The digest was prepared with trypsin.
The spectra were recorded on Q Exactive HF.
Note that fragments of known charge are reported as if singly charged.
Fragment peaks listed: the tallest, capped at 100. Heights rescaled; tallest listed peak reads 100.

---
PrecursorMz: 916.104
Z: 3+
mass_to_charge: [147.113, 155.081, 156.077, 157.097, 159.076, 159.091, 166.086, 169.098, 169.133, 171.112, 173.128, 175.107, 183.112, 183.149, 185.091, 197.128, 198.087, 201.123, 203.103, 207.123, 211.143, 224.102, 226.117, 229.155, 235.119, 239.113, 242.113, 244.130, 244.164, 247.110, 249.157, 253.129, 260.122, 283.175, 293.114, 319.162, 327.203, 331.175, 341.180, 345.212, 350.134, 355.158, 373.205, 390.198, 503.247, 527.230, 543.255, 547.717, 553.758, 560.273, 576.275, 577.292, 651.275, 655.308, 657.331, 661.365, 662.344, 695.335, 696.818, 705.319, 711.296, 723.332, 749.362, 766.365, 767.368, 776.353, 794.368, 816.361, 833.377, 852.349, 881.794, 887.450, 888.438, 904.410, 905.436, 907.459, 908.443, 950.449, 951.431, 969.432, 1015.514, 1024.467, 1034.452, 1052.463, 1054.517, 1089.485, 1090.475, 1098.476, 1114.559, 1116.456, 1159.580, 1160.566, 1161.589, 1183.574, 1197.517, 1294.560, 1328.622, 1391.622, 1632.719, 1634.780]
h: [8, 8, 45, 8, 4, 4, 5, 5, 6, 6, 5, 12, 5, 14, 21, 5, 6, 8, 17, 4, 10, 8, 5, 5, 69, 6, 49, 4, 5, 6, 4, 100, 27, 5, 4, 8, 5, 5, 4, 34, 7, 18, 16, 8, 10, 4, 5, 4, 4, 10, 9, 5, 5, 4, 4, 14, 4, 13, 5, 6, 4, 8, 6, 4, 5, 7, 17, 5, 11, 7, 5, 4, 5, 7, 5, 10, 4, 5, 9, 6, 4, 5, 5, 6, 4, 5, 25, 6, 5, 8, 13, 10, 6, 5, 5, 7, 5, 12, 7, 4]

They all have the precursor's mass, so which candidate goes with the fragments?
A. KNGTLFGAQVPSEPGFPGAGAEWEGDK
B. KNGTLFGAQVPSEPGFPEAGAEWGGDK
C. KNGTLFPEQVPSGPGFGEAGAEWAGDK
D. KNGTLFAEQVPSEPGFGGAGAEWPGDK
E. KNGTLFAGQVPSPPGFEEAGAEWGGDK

The answer is C. Count of matched b and y ions: 3 for A, 3 for B, 15 for C, 3 for D and 3 for E.

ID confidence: 0.99
Labelled peaks:
147.113,y1
319.162,y3
390.198,y4
576.275,y5
705.319,y6
776.353,y7
833.377,y8
904.410,y9
1090.475,y11
1294.560,y13
1391.622,y14
1632.719,y17
661.365,b6
887.450,b8
1015.514,b9
244.130,y2-H2O
226.117,b2-NH3
159.091,imm. W